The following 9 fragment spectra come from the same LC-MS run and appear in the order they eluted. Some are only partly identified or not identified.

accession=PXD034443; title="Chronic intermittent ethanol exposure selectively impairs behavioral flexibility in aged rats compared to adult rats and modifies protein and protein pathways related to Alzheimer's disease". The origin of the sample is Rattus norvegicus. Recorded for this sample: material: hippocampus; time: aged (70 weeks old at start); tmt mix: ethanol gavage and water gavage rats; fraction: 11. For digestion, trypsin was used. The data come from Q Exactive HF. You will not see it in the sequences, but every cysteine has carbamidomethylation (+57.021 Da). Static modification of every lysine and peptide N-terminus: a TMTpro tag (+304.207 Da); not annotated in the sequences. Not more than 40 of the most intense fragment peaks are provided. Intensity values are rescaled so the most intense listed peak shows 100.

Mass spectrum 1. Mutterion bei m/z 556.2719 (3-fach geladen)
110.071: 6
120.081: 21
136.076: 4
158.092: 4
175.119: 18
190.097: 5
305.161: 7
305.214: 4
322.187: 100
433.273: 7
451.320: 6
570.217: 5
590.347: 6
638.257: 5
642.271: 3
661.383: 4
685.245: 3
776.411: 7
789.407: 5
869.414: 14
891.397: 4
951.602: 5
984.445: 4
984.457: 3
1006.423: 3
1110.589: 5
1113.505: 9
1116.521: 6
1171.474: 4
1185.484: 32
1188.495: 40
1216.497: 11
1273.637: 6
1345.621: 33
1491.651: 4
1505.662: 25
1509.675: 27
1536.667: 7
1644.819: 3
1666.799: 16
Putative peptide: QVEDGEVFDFR and a sodium ion in place of a proton (+21.982 Da), position not fixed by the fragments
Match confidence: high, 90%
Protein match: Nck-associated protein 1 (Nckap1, P55161)
Marked peaks: F immonium (120.081) | y1-NH3 (158.092) | y1 (175.119) | y2-NH3 (305.161) | tag ion (305.214) | y2 (322.187) | b1 (433.273) | b3 (661.383) | y7 (869.414) | b6 (984.457) | y8 (1006.423) | b9 (1345.621) | precursor (1666.799)

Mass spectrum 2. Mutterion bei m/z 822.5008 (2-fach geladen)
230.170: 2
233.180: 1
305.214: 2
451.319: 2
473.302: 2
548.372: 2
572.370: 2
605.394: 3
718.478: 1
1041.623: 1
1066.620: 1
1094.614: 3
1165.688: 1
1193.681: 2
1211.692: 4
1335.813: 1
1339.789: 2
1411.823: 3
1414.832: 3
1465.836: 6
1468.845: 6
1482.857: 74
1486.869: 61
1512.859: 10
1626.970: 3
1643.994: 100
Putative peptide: GQILNLEVK with a sodium ion in place of a proton (+21.982 Da); the site is not settled
Match confidence: low, 40%
Other candidates: QMFVQRVK - very low, 5%; none of these - low, 55%
Marked peaks for the first candidate: tag ion (305.214) | y1 (451.319) | y6 (1041.623) | a7 (1066.620) | b7 (1094.614) | a8 (1165.688) | b8 (1193.681) | precursor (1643.994)

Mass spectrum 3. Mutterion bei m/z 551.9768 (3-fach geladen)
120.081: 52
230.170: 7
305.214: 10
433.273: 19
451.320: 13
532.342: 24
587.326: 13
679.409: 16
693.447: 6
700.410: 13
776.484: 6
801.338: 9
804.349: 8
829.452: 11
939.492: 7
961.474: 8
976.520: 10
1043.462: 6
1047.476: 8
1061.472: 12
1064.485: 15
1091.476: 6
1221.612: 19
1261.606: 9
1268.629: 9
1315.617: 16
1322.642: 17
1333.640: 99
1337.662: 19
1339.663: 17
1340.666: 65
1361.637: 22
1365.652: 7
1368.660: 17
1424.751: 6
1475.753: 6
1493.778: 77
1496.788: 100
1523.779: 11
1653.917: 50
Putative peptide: none found

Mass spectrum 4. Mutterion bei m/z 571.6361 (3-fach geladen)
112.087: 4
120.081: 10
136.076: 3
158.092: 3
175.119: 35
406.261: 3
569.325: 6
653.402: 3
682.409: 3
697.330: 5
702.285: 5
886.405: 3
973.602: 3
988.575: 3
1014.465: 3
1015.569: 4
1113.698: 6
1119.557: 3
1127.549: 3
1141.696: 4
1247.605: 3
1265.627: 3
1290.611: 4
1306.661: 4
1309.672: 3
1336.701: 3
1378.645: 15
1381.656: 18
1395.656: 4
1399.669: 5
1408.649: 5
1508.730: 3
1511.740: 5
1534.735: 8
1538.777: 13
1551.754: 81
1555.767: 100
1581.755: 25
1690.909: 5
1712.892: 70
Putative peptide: TYLQALPYFDR with a sodium ion in place of a proton (+21.982 Da); the site is not settled
Match confidence: low, 40%
Other candidates: none of these - low, 60%
Marked peaks: R-NH3 immonium (112.087) | F immonium (120.081) | Y immonium (136.076) | y1-NH3 (158.092) | y1 (175.119) | b1 (406.261) | b2 (569.325) | b3 (682.409) | y5-NH3 (702.285) | y7-NH3 (886.405) | y8-NH3 (1014.465) | y9-NH3 (1127.549) | y10-NH3 (1290.611) | b10 (1538.777) | precursor (1712.892)

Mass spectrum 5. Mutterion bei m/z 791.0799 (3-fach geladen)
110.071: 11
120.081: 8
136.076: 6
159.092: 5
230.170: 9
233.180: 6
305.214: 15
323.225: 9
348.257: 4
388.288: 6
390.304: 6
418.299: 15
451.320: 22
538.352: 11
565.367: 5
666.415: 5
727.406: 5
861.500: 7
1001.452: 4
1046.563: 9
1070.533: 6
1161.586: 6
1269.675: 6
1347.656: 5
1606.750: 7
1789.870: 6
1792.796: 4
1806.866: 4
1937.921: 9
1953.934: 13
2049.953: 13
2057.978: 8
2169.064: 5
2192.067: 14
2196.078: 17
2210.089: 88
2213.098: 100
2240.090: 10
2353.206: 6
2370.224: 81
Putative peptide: IFTVAQMDDNSIQMK plus a sodium ion in place of a proton (+21.982 Da), site not determined
Match confidence: high, 90%
Marked peaks: F immonium (120.081) | tag ion (305.214) | a1 (390.304) | b1 (418.299) | y1 (451.320) | b2 (565.367) | b3 (666.415) | y7 (1161.586) | b9 (1347.656) | y11 (1606.750) | b13 (1789.870) | y13 (1806.866) | y14 (1953.934)

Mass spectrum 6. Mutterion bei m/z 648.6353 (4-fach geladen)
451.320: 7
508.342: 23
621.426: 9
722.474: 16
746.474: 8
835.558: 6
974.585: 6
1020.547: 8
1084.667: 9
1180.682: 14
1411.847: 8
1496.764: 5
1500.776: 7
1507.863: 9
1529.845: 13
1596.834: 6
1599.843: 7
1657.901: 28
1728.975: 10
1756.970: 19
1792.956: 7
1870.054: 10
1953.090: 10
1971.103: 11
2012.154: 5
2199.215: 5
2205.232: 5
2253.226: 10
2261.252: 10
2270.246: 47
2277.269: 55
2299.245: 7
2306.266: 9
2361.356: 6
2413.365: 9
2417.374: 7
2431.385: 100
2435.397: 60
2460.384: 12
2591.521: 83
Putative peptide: DKVNDIVDQVITIGK with a sodium ion in place of a proton (+21.982 Da); the site is not settled
Match confidence: high, 90%
Protein match: Glutamate receptor 2 (Gria2, P19491)
Marked peaks: y1 (451.320) | y2 (508.342) | y3 (621.426) | y4 (722.474) | y5 (835.558) | b5 (1180.682) | y10 (1411.847) | b8 (1529.845) | b9 (1657.901) | a10 (1728.975) | b10 (1756.970) | b11 (1870.054) | b12-H2O (1953.090) | b12 (1971.103) | precursor (2591.521)

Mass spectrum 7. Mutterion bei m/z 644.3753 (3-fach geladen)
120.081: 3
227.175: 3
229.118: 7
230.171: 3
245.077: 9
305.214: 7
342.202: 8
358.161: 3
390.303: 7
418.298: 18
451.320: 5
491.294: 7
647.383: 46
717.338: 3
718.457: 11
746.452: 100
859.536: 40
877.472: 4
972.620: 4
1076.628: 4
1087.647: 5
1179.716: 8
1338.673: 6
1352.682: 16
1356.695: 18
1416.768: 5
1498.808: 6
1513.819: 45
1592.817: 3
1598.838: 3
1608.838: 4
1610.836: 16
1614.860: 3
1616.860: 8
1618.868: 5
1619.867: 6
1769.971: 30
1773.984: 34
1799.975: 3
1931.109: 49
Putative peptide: not identified

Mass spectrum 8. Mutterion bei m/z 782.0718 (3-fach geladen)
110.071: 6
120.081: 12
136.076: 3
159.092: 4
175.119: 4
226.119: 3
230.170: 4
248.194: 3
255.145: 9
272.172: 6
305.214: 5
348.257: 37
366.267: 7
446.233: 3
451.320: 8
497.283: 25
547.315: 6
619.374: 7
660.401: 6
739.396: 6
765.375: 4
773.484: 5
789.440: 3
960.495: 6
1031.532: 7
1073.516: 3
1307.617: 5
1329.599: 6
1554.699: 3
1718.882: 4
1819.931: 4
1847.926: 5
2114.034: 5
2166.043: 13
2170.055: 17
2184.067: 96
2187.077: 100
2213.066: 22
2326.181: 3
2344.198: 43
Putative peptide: NQLLLEFSFWNEPQPR and a sodium ion in place of a proton (+21.982 Da), position not fixed by the fragments
Match confidence: high, 90%
Protein match: Nipsnap homolog 1 (Nipsnap1, A0A8I6ALY8)
Marked peaks: F immonium (120.081) | W immonium (159.092) | y1 (175.119) | y2-NH3 (255.145) | y2 (272.172) | tag ion (305.214) | y4 (497.283) | b2 (547.315) | b3 (660.401) | b4 (773.484) | y8 (1073.516) | y10 (1307.617) | y12-NH3 (1554.699) | b11 (1718.882) | a12 (1819.931) | b12 (1847.926) | precursor (2344.198)

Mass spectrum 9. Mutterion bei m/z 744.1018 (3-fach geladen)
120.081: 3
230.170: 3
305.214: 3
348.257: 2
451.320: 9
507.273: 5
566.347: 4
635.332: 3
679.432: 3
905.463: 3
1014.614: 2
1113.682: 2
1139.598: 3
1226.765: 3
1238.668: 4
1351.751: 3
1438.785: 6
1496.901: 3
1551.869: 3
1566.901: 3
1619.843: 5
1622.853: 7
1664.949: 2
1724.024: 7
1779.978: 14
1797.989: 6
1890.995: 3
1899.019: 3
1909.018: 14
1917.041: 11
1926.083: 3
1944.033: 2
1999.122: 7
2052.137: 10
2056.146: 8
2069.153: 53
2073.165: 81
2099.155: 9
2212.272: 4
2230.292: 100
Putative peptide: not identified